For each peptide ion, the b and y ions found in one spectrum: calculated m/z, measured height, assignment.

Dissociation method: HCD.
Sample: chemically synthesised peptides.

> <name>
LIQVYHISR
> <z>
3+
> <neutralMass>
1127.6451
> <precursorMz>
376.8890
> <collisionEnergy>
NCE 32
n;m/z;相対強度;帰属
1;175.119;272;y_1
2;227.175;86;b_2
3;256.651;590;y_4++
4;262.151;402;y_2
5;338.182;257;y_5++
6;355.234;10;b_3
7;375.235;686;y_3
8;387.716;72;y_6++
9;451.746;42;y_7++
10;508.288;17;y_8++
11;512.294;663;y_4
12;675.357;999;y_5
13;754.425;5;b_6
14;774.426;392;y_6
15;902.484;67;y_7
END

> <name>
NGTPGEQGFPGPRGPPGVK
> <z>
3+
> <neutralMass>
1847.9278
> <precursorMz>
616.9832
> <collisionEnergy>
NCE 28
n;m/z;相対強度;帰属
1;147.113;39;y_1
2;172.072;47;b_2
3;273.119;89;b_3
4;481.283;23;y_10++
5;583.327;49;y_12++
6;647.357;69;y_13++
7;711.878;42;y_14++
8;740.389;128;y_15++
9;788.915;999;y_16++
10;839.439;15;y_17++
11;1165.648;10;y_12
END

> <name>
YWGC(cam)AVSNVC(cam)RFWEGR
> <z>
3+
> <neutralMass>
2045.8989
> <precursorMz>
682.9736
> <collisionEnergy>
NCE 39
n;m/z;相対強度;帰属
1;175.119;577;y_1
2;232.140;438;y_2
3;350.150;64;b_2
4;547.262;112;y_4
5;555.269;55;y_8++
6;612.291;66;y_9++
7;655.807;133;y_10++
8;694.331;142;y_5
9;705.341;98;y_11++
10;740.859;249;y_12++
11;820.875;139;y_13++
12;849.385;999;y_14++
13;942.425;114;y_15++
END

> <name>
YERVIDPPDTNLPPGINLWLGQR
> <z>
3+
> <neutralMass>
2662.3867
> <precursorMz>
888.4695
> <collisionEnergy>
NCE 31
n;m/z;相対強度;帰属
1;175.119;57;y_1
2;360.199;36;y_3
3;473.283;36;y_4
4;543.267;28;b_9++
5;577.327;138;y_10++
6;593.791;71;b_10++
7;625.854;999;y_11++
8;650.812;80;b_11++
9;661.367;69;b_5
10;707.354;170;b_12++
11;755.880;41;b_13++
12;776.394;676;b_6
13;873.446;73;b_7
14;886.489;69;y_7
15;889.460;97;b_16++
16;944.507;55;y_17++
17;1056.595;54;y_9
18;1085.526;38;b_9
19;1153.648;247;y_10
20;1186.574;40;b_10
21;1250.700;582;y_11
22;1300.617;91;b_11
23;1413.701;137;b_12
END

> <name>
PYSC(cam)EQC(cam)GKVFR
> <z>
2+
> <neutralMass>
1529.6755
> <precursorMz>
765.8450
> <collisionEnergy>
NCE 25
n;m/z;相対強度;帰属
1;175.119;165;y_1
2;261.123;245;b_2
3;322.187;171;y_2
4;348.155;152;b_3
5;421.256;157;y_3
6;508.186;68;b_4
7;549.351;31;y_4
8;592.271;67;y_9++
9;606.372;152;y_5
10;635.787;999;y_10++
11;637.229;110;b_5
12;717.319;512;y_11++
13;894.461;240;y_7
14;925.318;33;b_7
15;1023.504;185;y_8
16;1110.434;102;b_9
17;1183.535;205;y_9
18;1209.503;88;b_10
19;1270.567;563;y_10
20;1356.571;75;b_11
21;1433.630;104;y_11
END

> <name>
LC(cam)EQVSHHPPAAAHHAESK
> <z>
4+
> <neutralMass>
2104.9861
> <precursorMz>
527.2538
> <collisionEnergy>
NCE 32
n;m/z;相対強度;帰属
1;147.113;92;y_1
2;234.145;248;y_2
3;274.122;310;b_2
4;286.145;178;y_5++
5;354.675;72;y_6++
6;372.525;82;y_11+++
7;434.225;92;y_4
8;492.908;75;y_14+++
9;496.224;93;b_8++
10;509.757;178;y_10++
11;558.283;999;y_11++
12;571.283;171;y_5
13;581.943;90;b_16+++
14;611.631;675;y_17+++
15;664.975;685;y_18+++
16;738.858;255;y_14++
17;768.362;105;b_14++
18;788.392;196;y_15++
19;854.383;77;b_7
20;1115.559;112;y_11
END

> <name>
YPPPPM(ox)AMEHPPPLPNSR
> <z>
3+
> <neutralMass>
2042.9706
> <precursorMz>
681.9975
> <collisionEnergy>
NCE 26
n;m/z;相対強度;帰属
1;261.123;187;b_2
2;358.176;21;b_3
3;439.248;77;y_8++
4;683.383;7;y_6
5;780.436;25;y_7
6;795.382;81;y_14++
7;834.899;6;b_15++
8;843.908;180;y_15++
9;877.489;66;y_8
10;892.435;999;y_16++
11;940.961;10;y_17++
12;1014.548;10;y_9
13;1167.496;9;b_10
END

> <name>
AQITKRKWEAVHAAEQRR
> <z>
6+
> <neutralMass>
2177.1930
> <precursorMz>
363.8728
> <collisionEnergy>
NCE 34
n;m/z;相対強度;帰属
1;175.119;628;y_1
2;200.103;58;b_2
3;230.143;439;y_3++
4;289.823;314;y_7+++
5;294.664;31;y_4++
6;322.846;25;y_8+++
7;330.183;281;y_5++
8;331.220;12;y_2
9;346.525;34;y_9+++
10;365.701;999;y_6++
11;434.231;626;y_7++
12;459.279;46;y_3
13;483.765;158;y_8++
14;519.284;248;y_9++
15;546.297;75;y_13+++
16;583.805;134;y_10++
17;588.321;26;y_4
18;588.996;39;y_14+++
19;622.678;25;y_15+++
20;659.358;43;y_5
21;676.845;22;y_11++
22;730.395;62;y_6
23;740.892;22;y_12++
END

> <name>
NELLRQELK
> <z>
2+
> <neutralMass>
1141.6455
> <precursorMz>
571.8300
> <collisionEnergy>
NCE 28
n;m/z;相対強度;帰属
1;147.113;434;y_1
2;244.093;393;b_2
3;260.197;587;y_2
4;357.177;193;b_3
5;377.714;14;b_6++
6;389.239;34;y_3
7;442.235;160;b_7++
8;450.287;245;y_7++
9;470.261;23;b_4
10;498.777;29;b_8++
11;514.809;147;y_8++
12;517.298;29;y_4
13;626.362;76;b_5
14;673.399;165;y_5
15;754.421;68;b_6
16;786.483;318;y_6
17;883.463;999;b_7
18;899.567;352;y_7
19;996.547;561;b_8
20;1028.610;27;y_8
END

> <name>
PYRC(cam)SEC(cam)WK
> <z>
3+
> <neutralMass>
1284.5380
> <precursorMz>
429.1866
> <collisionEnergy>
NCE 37
n;m/z;相対強度;帰属
1;147.113;999;y_1
2;261.123;123;b_2
3;289.131;54;b_4++
4;332.647;83;b_5++
5;333.192;472;y_2
6;397.169;145;b_6++
7;417.224;129;b_3
8;493.223;234;y_3
9;513.218;137;y_7++
10;577.255;71;b_4
11;594.750;565;y_8++
12;622.265;76;y_4
13;664.287;110;b_5
14;709.297;132;y_5
15;793.330;402;b_6
16;869.328;132;y_6
17;953.360;70;b_7
END

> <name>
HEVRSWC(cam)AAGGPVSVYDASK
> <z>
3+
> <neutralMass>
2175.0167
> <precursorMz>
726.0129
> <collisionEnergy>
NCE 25
n;m/z;相対強度;帰属
1;147.113;103;y_1
2;234.145;107;y_2
3;267.109;218;b_2
4;305.182;154;y_3
5;420.209;132;y_4
6;478.214;224;b_7++
7;483.251;515;y_9++
8;511.761;110;y_10++
9;513.732;583;b_8++
10;549.251;999;b_9++
11;575.791;145;y_12++
12;577.762;364;b_10++
13;583.272;134;y_5
14;606.272;724;b_11++
15;682.341;127;y_6
16;704.333;281;b_13++
17;747.849;295;b_14++
18;769.373;496;y_7
19;797.383;144;b_15++
20;868.441;137;y_8
21;878.915;121;b_16++
22;936.428;344;b_17++
23;955.465;556;y_18++
24;965.494;438;y_9
25;1019.986;473;y_19++
26;1022.515;141;y_10
27;1079.537;603;y_11
28;1097.495;108;b_9
29;1150.574;204;y_12
30;1154.516;149;b_10
31;1211.537;270;b_11
32;1221.611;108;y_13
END